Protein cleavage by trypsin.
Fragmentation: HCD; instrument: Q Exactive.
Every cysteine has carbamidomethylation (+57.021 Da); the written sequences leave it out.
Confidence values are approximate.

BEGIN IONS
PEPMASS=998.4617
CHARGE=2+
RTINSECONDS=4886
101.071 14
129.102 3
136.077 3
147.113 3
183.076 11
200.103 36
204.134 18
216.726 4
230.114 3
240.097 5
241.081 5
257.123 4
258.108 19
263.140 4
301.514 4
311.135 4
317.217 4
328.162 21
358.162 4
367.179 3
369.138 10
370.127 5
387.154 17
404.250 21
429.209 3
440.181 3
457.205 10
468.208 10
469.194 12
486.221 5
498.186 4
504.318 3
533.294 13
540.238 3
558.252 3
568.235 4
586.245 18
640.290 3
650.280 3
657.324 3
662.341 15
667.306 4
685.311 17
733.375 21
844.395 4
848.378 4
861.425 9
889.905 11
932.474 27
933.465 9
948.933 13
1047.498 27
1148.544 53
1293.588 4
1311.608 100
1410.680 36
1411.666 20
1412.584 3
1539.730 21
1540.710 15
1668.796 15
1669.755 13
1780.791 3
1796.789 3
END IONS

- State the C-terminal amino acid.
  Lysine (K)

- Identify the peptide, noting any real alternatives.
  {"AQQEEVYTDAQAEESLGK": "firm, 99%"}

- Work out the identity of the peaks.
  imm. Q 101.071, y1-H2O 129.102, imm. Y 136.077, y1 147.113, b2-NH3 183.076, b2 200.103, y2 204.134, int. QE-CO 230.114, int. QE-H2O 240.097, int. QQ 257.123, int. QE 258.108, int. VY 263.140, b3-NH3 311.135, y3 317.217, b3 328.162, int. EEV 358.162, int. QEE-H2O 369.138, int. QEE 387.154, y4 404.250, a4 429.209, b4-NH3 440.181, b4 457.205, int. QEEV 486.221, y5 533.294, a5 558.252, b5-H2O 568.235, b5 586.245, a6 657.324, y6 662.341, b6-H2O 667.306, b6 685.311, y7 733.375, y8-NH3 844.395, b7 848.378, y8 861.425, y16-H2O²⁺ 889.905, y9 932.474, y10 1047.498, y11 1148.544, y12-H2O 1293.588, y12 1311.608, y13 1410.680, y14 1539.730

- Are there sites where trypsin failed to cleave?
  Missed cleavages: none.

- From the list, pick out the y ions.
  y1, y2, y3, y4, y5, y6, y7, y8, y9, y10, y11, y12, y13 and y14.

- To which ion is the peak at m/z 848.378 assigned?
  m/z 848.378 is labelled b7, which refers to the first 7 residues (AQQEEVY), charge 1+.

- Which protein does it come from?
  Desmoplakin spectrin-like domain-containing protein (LOC107050955, A0A8V0Y0I0, Gallus gallus), residues 1272 to 1289.